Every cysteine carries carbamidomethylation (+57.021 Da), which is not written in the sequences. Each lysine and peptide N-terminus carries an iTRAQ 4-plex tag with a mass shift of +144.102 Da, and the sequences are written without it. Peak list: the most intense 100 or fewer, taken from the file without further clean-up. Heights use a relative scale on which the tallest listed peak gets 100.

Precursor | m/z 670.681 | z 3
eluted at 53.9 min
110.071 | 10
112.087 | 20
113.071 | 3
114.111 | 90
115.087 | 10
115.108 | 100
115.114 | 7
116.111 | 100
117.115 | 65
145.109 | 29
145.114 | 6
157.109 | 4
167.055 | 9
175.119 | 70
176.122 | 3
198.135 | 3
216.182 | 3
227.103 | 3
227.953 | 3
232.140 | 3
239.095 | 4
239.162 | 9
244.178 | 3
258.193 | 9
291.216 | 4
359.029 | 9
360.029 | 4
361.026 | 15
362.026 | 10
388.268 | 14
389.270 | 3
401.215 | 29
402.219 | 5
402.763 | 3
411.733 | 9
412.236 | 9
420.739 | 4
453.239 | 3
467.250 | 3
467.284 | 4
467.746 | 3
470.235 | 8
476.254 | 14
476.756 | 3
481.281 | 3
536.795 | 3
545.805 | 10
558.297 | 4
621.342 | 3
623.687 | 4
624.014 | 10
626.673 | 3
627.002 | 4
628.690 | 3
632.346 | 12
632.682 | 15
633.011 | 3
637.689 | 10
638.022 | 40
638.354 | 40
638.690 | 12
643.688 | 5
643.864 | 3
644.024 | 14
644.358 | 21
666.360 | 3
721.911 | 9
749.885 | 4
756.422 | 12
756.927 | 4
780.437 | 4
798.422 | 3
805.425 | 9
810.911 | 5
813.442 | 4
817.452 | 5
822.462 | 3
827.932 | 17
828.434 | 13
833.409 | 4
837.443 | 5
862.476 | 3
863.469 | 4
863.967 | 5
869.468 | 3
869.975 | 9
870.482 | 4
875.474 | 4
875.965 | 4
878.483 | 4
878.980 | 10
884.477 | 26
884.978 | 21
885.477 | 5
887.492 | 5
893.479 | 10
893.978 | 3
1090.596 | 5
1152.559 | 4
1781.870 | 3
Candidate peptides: {"ISTKNEEPVRS(ph)PER": "99%"}
Explained intensity: 65%
Cleavages seen: 8 of 13
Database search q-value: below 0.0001
Protein: SWI/SNF complex subunit SMARCC1 (Smarcc1, P97496)
Protein's organism: Mus musculus
Fragment annotation:
- imm R-NH3, 112.087
- reporter ion, 114.111
- reporter ion, 115.108
- reporter ion, 115.114
- reporter ion, 116.111
- reporter ion, 117.115
- cleaved tag, 145.109
- y1-H2O, 157.109
- y1, 175.119
- y1 isotope, 176.122
- internal-EP, 227.103
- b1, 258.193
- y3, 401.215
- y3 isotope, 402.219
- y7-H3PO4++, 411.733
- y7-H3PO4++ isotope, 412.236
- y4-H3PO4, 470.235
- y8-H3PO4++, 476.254
- y8-H3PO4++ isotope, 476.756
- b6++, 481.281
- b7-H2O++, 536.795
- b7++, 545.805
- p-H3PO4+++, 638.022
- p-H3PO4+++ isotope, 638.354
- p-H3PO4+++ 2nd isotope, 638.690
- b9++, 643.864
- b10++, 721.911
- b11-H3PO4++, 756.422
- b11-H3PO4++ isotope, 756.927
- b11++, 805.425
- y7-H3PO4, 822.462
- y13-H3PO4++, 827.932
- y13-H3PO4++ isotope, 828.434
- y12++, 833.409
- b13-H3PO4++, 869.468
- b7, 1090.596

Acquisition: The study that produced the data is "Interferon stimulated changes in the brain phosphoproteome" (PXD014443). The sample was obtained from Mus musculus. The study asks how type I interferon (IFN-α) changes protein phosphorylation in the brain. Primary mouse microglia and astrocytes were treated with IFN-α for 0, 5, 15 and 30 min, and cerebella of transgenic GIFN39 mice with brain-targeted IFN-α production were compared with wild-type mice. Conditions were multiplexed with isobaric labels, and peptides were split into phospho-enriched and non-phosphorylated populations with HILIC fractionation. Sample details: material: primary astrocytes; extract: singly phosphorylated peptides; fraction: 2. Digestion of the proteins employed trypsin. Acquisition instrument: Q Exactive.